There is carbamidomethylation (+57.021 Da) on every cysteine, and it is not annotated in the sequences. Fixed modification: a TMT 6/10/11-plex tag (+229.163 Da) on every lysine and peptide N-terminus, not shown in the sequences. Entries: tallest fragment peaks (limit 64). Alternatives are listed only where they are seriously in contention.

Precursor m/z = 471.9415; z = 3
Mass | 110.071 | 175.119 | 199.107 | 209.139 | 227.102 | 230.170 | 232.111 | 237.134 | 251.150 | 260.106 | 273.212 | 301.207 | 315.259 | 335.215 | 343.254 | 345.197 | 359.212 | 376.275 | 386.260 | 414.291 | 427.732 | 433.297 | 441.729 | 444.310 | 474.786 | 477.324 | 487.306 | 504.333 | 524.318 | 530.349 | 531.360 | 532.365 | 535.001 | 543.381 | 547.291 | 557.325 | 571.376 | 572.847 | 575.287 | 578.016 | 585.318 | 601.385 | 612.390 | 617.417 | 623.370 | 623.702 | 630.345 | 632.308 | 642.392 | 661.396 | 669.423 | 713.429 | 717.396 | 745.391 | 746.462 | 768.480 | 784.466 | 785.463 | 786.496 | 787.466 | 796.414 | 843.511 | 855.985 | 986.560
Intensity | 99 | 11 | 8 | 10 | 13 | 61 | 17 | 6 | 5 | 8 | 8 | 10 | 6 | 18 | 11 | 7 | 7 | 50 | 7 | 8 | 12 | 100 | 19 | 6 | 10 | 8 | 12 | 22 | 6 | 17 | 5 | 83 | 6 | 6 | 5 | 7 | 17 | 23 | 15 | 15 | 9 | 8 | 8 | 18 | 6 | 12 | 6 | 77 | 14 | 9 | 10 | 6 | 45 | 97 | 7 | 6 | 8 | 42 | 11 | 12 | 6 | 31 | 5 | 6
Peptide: DTEGLHVGK (high)
Elemental formula: C56[13C]8H106N14[15N]2O19
Calculated mass: 1412.8029 Da
Mass error: -0.2 ppm
Bond coverage: 7 of 8
Organism: Felis catus
Neutral mass: 1412.803 Da
Peak assignments: immonium H = 110.071 | HV-CO internal = 209.139 | intact tag = 230.170 | HV internal = 237.134 | LH internal = 251.150 | y4++ = 335.215 | b1 = 345.197 | y1 = 376.275 | y2 = 433.297 | b6++ = 441.729 | y3 = 532.365 | a3 = 547.291 | b3 = 575.287 | b4 = 632.308 | y4 = 669.423 | a5 = 717.396 | b5 = 745.391

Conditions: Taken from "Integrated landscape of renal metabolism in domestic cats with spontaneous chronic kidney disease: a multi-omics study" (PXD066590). Sample species: Felis catus. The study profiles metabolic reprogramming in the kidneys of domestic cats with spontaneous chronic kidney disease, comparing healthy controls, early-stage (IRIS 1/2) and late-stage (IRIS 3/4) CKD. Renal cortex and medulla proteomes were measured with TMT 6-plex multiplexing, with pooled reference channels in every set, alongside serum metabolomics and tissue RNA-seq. Recorded for this sample: material: kidney medulla. The proteins underwent trypsin digestion. The mass spectrometer used for acquisition was Orbitrap Fusion Lumos.